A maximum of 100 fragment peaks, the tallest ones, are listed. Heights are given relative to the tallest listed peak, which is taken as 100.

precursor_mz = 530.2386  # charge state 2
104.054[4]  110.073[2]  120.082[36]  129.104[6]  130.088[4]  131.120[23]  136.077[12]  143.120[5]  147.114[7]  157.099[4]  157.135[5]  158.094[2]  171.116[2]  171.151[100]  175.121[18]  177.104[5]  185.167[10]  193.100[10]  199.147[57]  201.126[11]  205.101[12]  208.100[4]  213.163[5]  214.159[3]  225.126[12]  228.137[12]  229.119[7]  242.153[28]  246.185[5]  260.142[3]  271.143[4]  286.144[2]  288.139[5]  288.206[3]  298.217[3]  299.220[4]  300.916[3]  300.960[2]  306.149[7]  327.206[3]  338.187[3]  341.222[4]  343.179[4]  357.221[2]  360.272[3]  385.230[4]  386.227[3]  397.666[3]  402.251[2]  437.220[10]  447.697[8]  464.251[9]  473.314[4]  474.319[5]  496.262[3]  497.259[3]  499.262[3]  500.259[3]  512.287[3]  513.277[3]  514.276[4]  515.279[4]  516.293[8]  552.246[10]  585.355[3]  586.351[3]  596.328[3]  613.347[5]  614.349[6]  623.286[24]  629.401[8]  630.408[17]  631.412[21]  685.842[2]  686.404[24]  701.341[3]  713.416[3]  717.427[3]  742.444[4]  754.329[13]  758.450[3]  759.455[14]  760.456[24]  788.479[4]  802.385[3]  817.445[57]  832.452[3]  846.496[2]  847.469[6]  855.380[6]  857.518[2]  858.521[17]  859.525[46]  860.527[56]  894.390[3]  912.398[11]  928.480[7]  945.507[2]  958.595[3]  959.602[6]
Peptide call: FGTMADFDR, probability 99%
Calculated mass: 1058.4491 Da | Intensity explained: 18% | Bond coverage: 7 of 8 | Organism: Leuconostoc gelidum | Measured neutral mass: 1058.463 Da
Ion assignments: y(1) 175.121 | y(3) 437.220 | y(4) 552.246 | y(5) 623.286 | y(6) 754.329 | y(7) 855.380 | y(8) 912.398 | b(2) 205.101 | b(3) 306.149 | y(1)-NH3 158.094 | y(8)-H2O 894.390 | y(8)-H2O^2+ 447.697 | b(3)-H2O 288.139 | a(2) 177.104 | M immonium 104.054 | F immonium 120.082

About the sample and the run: Digestion: trypsin. Instrument = Q Exactive HF-X; fragmentation = HCD.